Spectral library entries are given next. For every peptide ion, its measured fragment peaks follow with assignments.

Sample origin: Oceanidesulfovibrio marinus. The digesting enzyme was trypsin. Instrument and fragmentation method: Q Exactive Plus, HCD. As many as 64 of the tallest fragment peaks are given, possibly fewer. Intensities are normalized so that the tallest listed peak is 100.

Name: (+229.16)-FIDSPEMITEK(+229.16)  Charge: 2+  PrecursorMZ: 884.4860
605.349  100 <b(3)>; 230.170  88 <cleaved tag>
376.275  52 <y(1)>; 1163.616  47 <y(8)>
183.149  41; 377.238  41 <b(1)>
211.144  31; 490.322  23 <b(2)>
692.381  22 <b(4)>; 1076.586  20 <y(7)>
325.186  19; 1610.833  16
875.478  14 <prec-H2O++>; 112.112  14
705.896  12; 505.318  12 <y(2)>
1278.641  11 <y(9)>; 454.229  11
349.243  11 <a(1)>; 1391.727  11 <y(10)>
1004.209  10; 918.474  9 <b(6)>
1609.831  9; 1049.514  9 <b(7)>
244.093  9; 1162.604  9 <b(8)>
762.437  8; 477.323  8
1059.593  8; 175.119  8
590.406  8; 941.521  8
850.492  8 <y(5)>; 1004.546  7
719.449  7 <y(4)>; 733.953  7
110.071  7; 1027.886  7
315.130  6; 649.353  6
136.075  6; 1538.794  6
173.149  6; 1028.220  6
329.238  6; 176.159  6
462.327  6 <a(2)>; 245.113  6
297.119  6; 862.473  5
947.506  5; 994.608  5
790.760  5; 155.154  5
426.234  5; 785.355  5
212.103  5; 871.470  5
343.254  5; 472.298  5
248.181  4; 1004.877  4
530.349  4; 1109.252  4
ID confidence: firm

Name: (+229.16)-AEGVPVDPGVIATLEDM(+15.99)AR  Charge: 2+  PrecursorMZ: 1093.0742
1061.072  100 <prec-CH4SO++>; 586.339  95 <b(4)>
897.487  74 <b(7)>; 1224.657  49 <y(12)-CH4SO>
1288.656  41 <y(12)>; 1060.543  36
558.344  33 <a(4)>; 230.170  26 <cleaved tag>
487.271  24 <b(3)>; 859.471  23
560.396  21; 376.275  19
430.248  18 <b(2)>; 1535.802  17 <y(15)-CH4SO>
1599.809  17 <y(15)>; 972.558  16
220.280  12; 393.191  12 <y(3)>
329.192  11 <y(3)-CH4SO>; 301.207  11 <b(1)>
675.421  10; 502.272  10
620.323  10; 175.119  9 <y(1)>
788.435  9; 156.077  9
1059.542  8; 1084.571  7
232.140  7; 312.191  7
220.268  7; 183.149  7
136.076  6; 616.349  6
110.071  6; 211.144  6
971.549  6; 431.235  6
248.180  6; 1149.605  6
1003.456  5; 688.345  5
798.496  5; 782.462  5 <b(6)>
773.851  5; 447.311  5
1084.080  5; 1624.755  5
858.470  5; 911.576  5
699.424  5; 1233.591  5
585.336  5; 717.394  4
896.484  4; 301.668  4
360.198  4; 385.714  4
109.029  4; 431.157  4
1482.697  4; 1051.544  4
273.212  4 <a(1)>; 117.950  4
ID confidence: firm

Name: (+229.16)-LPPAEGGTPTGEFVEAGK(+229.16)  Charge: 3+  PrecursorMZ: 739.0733
433.296  100 <y(2)>; 633.376  78 <y(4)>
952.529  75 <b(8)>; 504.333  71 <y(3)>
376.275  55 <y(1)>; 385.171  53 <internal PTGE>
230.170  49 <cleaved tag>; 732.444  33 <y(5)>
343.253  32 <b(1)>; 576.354  29
361.210  29; 120.081  25 <Imm-F>
675.422  25; 1322.769  24
474.294  23; 659.844  22
737.440  19 <b(5)>; 1003.598  18
879.516  18 <y(6)>; 136.076  18
802.468  17; 703.400  15
774.493  15; 219.149  14 <internal FV-CO>
901.538  14; 199.107  13 <internal TP>
1336.689  13 <b(12)>; 575.341  13
1321.765  13; 851.481  12 <b(7)>
1116.681  11; 730.441  11
357.177  11 <internal GTPT>; 729.941  11
532.239  11 <internal PTGEF>; 924.531  10 <a(8)>
608.397  10 <b(4)>; 934.518  10 <b(8)-H2O>
615.367  10 <y(4)-H2O>; 1319.760  10
505.324  9; 610.284  9
247.144  9 <internal FV>; 229.118  9 <internal VE>
333.216  9; 397.734  8
476.769  8; 256.129  8 <internal GTP>
238.118  8 <internal GTP-H2O>; 220.675  7
1065.577  7 <y(8)>; 1101.616  7
171.112  7 <internal TP-CO>; 595.323  7
1263.673  7 <y(10)>; 632.343  7 <y(10)++>
765.362  7; 972.574  7
184.730  7; 631.308  6 <internal PTGEFV>
315.259  6 <a(1)>; 794.459  6 <b(6)>
1247.727  6; 730.933  6
ID confidence: firm

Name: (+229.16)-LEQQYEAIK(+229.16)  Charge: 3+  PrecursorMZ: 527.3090
136.076  100 <Imm-Y>; 376.275  99 <y(1)>
156.077  87; 728.414  57 <b(4)>
787.421  51; 560.396  50 <y(3)>
489.359  40 <y(2)>; 110.072  34
600.355  26 <b(3)>; 472.296  26 <b(2)>
230.170  24 <cleaved tag>; 689.439  22 <y(4)>
269.160  20; 343.254  17 <b(1)>
101.071  16 <Imm-Q>; 300.681  14
257.171  13; 331.217  13
293.113  12 <internal YE>; 523.344  12
900.507  11; 102.055  11 <Imm-E>
506.277  11; 309.194  10
240.098  9; 513.334  8
375.272  8; 220.689  8
700.419  8 <a(4)>; 247.108  8
671.428  8 <y(4)-H2O>; 519.773  7
559.310  7; 617.382  7
852.502  7 <y(5)>; 300.134  7
364.710  7; 175.119  7
314.684  7; 248.180  7
257.128  6; 891.474  6 <b(5)>
489.322  6; 519.285  5
328.129  5; 265.118  5 <internal YE-CO>
628.363  5; 314.182  5
251.149  5; 191.048  5
157.133  5; 420.258  4
518.774  4; 447.256  4
512.331  4; 457.209  4
315.259  4 <a(1)>; 627.356  4
406.213  4; 446.242  4
1091.552  4 <b(7)>; 120.081  3
572.360  3 <a(3)>; 302.149  3
ID confidence: firm

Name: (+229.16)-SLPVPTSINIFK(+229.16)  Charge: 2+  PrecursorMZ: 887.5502
430.285  100 <b(2)>; 626.406  59 <b(4)>
1148.688  52 <y(8)>; 317.201  51 <b(1)>
1344.807  42 <y(10)>; 230.170  37 <cleaved tag>
376.275  31 <y(1)>; 402.291  27 <a(2)>
523.344  24 <y(2)>; 598.411  19 <a(4)>
750.469  14 <y(4)>; 1616.967  12
412.275  11 <b(2)-H2O>; 527.339  10 <b(3)>
879.042  9 <prec-H2O++ M+1>; 574.847  8 <y(8)++>
636.427  8 <y(3)>; 878.541  7 <prec-H2O++>
1619.966  7; 950.585  7 <y(6)>
1615.970  6; 715.379  6
289.207  5 <a(1)>; 786.414  5
1138.667  4 <b(9)>; 859.473  4
1251.755  4 <b(10)>; 176.159  4
843.443  4; 487.271  4
863.556  4 <y(5)>; 1545.925  4
1457.891  4 <y(11)>; 1544.917  3
400.275  3; 672.908  3 <y(10)++>
1024.620  3 <b(8)>; 227.102  3
221.880  3; 1247.758  3 <y(9)>
1051.637  3 <y(7)>; 1398.819  3 <b(11)>
301.672  3; 869.458  3
169.133  3 <internal PV-CO>; 729.452  3 <y(11)++>
211.144  3 <internal LP>; 199.107  2 <internal PT>
513.266  2 <internal PTSIN>; 911.537  2 <b(7)>
1204.602  2; 197.128  2 <internal PV>
237.090  2; 497.327  2
222.018  2; 120.081  2 <Imm-F>
221.893  2; 173.149  2
222.006  2; 834.494  2
824.509  2 <b(6)>; 671.390  2
248.180  2; 136.076  2
ID confidence: firm